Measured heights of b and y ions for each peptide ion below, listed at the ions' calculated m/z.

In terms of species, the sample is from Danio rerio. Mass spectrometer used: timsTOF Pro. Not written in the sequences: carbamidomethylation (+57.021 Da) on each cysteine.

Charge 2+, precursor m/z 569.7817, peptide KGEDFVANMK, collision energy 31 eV
• [278.153]=304 [y2]
• [315.166]=201 [b3]
• [392.196]=545 [y3]
• [430.193]=346 [b4]
• [463.233]=999 [y4]
• [562.302]=282 [y5]
• [577.262]=523 [b5]
• [676.330]=402 [b6]
• [709.370]=304 [y6]
• [747.367]=545 [b7]
• [824.397]=317 [y7]
• [861.410]=420 [b8]
• [953.440]=355 [y8]
• [992.451]=201 [b9]
• [1010.461]=597 [y9]

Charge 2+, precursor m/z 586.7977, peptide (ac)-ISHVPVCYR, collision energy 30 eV
• [338.182]=999 [y2]
• [498.213]=908 [y3]
• [576.314]=204 [b5]
• [597.281]=885 [y4]
• [694.334]=931 [y5]
• [793.403]=204 [y6]
• [835.413]=545 [b7]

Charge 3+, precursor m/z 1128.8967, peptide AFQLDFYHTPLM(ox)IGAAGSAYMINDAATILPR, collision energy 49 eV
• [219.113]=189 [b2]
• [272.172]=405 [y2]
• [347.171]=589 [b3]
• [385.256]=999 [y3]
• [460.255]=279 [b4]
• [485.769]=263 [y9++]
• [498.340]=216 [y4]
• [562.264]=105 [b9++]
• [575.282]=221 [b5]
• [599.388]=410 [y5]
• [667.332]=121 [b11++]
• [670.425]=279 [y6]
• [689.363]=179 [y12++]
• [722.351]=47 [b6]
• [724.882]=58 [y13++]
• [740.850]=242 [b12++]
• [741.462]=352 [y7]
• [768.398]=263 [y14++]
• [796.909]=131 [y15++]
• [797.392]=300 [b13++]
• [825.903]=263 [b14++]
• [832.427]=221 [y16++]
• [856.489]=526 [y8]
• [861.421]=152 [b15++]
• [867.946]=221 [y17++]
• [885.414]=305 [b7]
• [896.457]=242 [y18++]
• [896.940]=205 [b16++]
• [925.451]=321 [b17++]
• [952.999]=242 [y19++]
• [968.967]=289 [b18++]
• [970.532]=305 [y9]
• [1004.485]=226 [b19++]
• [1022.473]=121 [b8]
• [1026.516]=53 [y20++]
• [1083.616]=189 [y10]
• [1086.017]=247 [b20++]
• [1123.521]=116 [b9]
• [1151.537]=137 [b21++]
• [1208.079]=53 [b22++]
• [1214.656]=168 [y11]
• [1250.638]=100 [y24++]
• [1333.658]=58 [b11]
• [1358.133]=184 [b25++]
• [1377.719]=121 [y12]
• [1405.704]=63 [y26++]
• [1448.757]=110 [y13]
• [1500.717]=205 [b28++]
• [1557.259]=47 [b29++]
• [1592.810]=47 [y15]

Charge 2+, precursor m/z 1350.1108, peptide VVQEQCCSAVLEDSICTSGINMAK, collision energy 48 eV
• [327.203]=256 [b3]
• [349.190]=488 [y3]
• [456.245]=581 [b4]
• [463.233]=743 [y4]
• [576.317]=407 [y5]
• [584.304]=488 [b5]
• [633.339]=651 [y6]
• [720.371]=662 [y7]
• [744.334]=674 [b6]
• [821.419]=290 [y8]
• [904.365]=232 [b7]
• [981.449]=999 [y9]
• [991.397]=232 [b8]
• [1062.434]=349 [b9]
• [1094.533]=279 [y10]
• [1161.503]=616 [b10]
• [1181.565]=256 [y11]
• [1274.587]=383 [b11]
• [1296.592]=418 [y12]
• [1425.635]=604 [y13]
• [1518.656]=105 [b13]

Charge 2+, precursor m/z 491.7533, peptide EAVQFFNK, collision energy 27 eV
• [201.087]=116 [b2]
• [261.156]=217 [y2]
• [300.155]=49 [b3]
• [408.224]=999 [y3]
• [428.214]=150 [b4]
• [555.293]=618 [y4]
• [575.282]=142 [b5]
• [683.351]=629 [y5]
• [722.351]=86 [b6]
• [782.420]=198 [y6]
• [853.457]=97 [y7]

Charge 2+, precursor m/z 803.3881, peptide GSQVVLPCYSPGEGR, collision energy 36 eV
• [273.119]=999 [b3]
• [372.188]=506 [b4]
• [471.256]=934 [b5]
• [515.257]=480 [y5]
• [584.340]=610 [b6]
• [765.353]=337 [y7]
• [925.383]=272 [y8]
• [1022.436]=597 [y9]
• [1135.520]=558 [y10]
• [1234.589]=311 [y11]

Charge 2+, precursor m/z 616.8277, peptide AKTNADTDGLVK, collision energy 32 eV
• [200.139]=204 [b2]
• [246.181]=167 [y2]
• [301.187]=277 [b3]
• [415.230]=188 [b4]
• [416.287]=999 [y4]
• [486.267]=256 [b5]
• [531.314]=136 [y5]
• [601.294]=141 [b6]
• [632.361]=377 [y6]
• [702.342]=188 [b7]
• [747.388]=110 [y7]
• [817.369]=152 [b8]
• [818.425]=319 [y8]
• [874.390]=194 [b9]
• [932.468]=115 [y9]
• [987.474]=141 [b10]
• [1033.516]=110 [y10]
• [1086.543]=47 [b11]

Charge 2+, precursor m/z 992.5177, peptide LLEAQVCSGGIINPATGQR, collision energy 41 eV
• [227.175]=414 [b2]
• [303.178]=287 [y2]
• [356.218]=383 [b3]
• [360.199]=670 [y3]
• [427.255]=330 [b4]
• [461.247]=340 [y4]
• [532.284]=393 [y5]
• [555.314]=446 [b5]
• [629.337]=701 [y6]
• [654.382]=999 [b6]
• [743.379]=574 [y7]
• [814.413]=96 [b7]
• [856.464]=478 [y8]
• [901.445]=117 [b8]
• [958.466]=372 [b9]
• [969.548]=106 [y9]
• [1015.488]=106 [b10]
• [1026.569]=244 [y10]
• [1083.591]=308 [y11]
• [1128.572]=244 [b11]
• [1170.623]=234 [y12]
• [1241.656]=223 [b12]
• [1330.653]=680 [y13]
• [1355.699]=96 [b13]
• [1429.722]=510 [y14]

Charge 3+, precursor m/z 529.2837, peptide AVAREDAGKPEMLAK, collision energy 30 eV
• [218.150]=158 [y2]
• [331.234]=97 [y3]
• [344.689]=389 [y6++]
• [357.182]=40 [b7++]
• [398.251]=92 [b4]
• [408.736]=86 [y7++]
• [437.247]=118 [y8++]
• [449.741]=78 [b9++]
• [462.274]=390 [y4]
• [472.765]=156 [y9++]
• [498.267]=94 [b10++]
• [527.294]=61 [b5]
• [530.279]=143 [y10++]
• [562.788]=129 [b11++]
• [591.317]=225 [y5]
• [594.800]=24 [y11++]
• [628.309]=315 [b12++]
• [642.321]=687 [b6]
• [672.851]=120 [y12++]
• [684.851]=129 [b13++]
• [688.370]=999 [y6]
• [708.369]=76 [y13++]
• [713.358]=397 [b7]
• [720.369]=65 [b14++]
• [757.903]=73 [y14++]
• [770.379]=486 [b8]
• [816.465]=32 [y7]
• [873.486]=41 [y8]
• [898.474]=291 [b9]
• [1124.569]=16 [b11]

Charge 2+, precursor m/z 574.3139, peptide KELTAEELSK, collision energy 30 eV
• [234.145]=516 [y2]
• [258.145]=215 [b2]
• [347.229]=462 [y3]
• [371.229]=107 [b3]
• [472.277]=516 [b4]
• [476.271]=483 [y4]
• [543.314]=226 [b5]
• [605.314]=526 [y5]
• [672.356]=752 [b6]
• [676.351]=247 [y6]
• [777.399]=451 [y7]
• [801.399]=612 [b7]
• [890.483]=999 [y8]
• [914.483]=247 [b8]
• [1001.515]=97 [b9]
• [1019.526]=817 [y9]

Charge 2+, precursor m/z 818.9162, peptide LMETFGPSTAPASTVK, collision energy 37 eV
• [245.132]=164 [b2]
• [347.229]=212 [y3]
• [374.174]=369 [b3]
• [434.261]=272 [y4]
• [475.222]=369 [b4]
• [505.298]=127 [y5]
• [602.351]=781 [y6]
• [622.291]=115 [b5]
• [673.388]=254 [y7]
• [679.312]=303 [b6]
• [774.436]=145 [y8]
• [776.365]=327 [b7]
• [861.468]=309 [y9]
• [863.397]=212 [b8]
• [958.520]=818 [y10]
• [1015.542]=999 [y11]
• [1035.482]=133 [b10]
• [1162.610]=182 [y12]
• [1203.571]=188 [b12]
• [1263.658]=85 [y13]
• [1392.701]=67 [y14]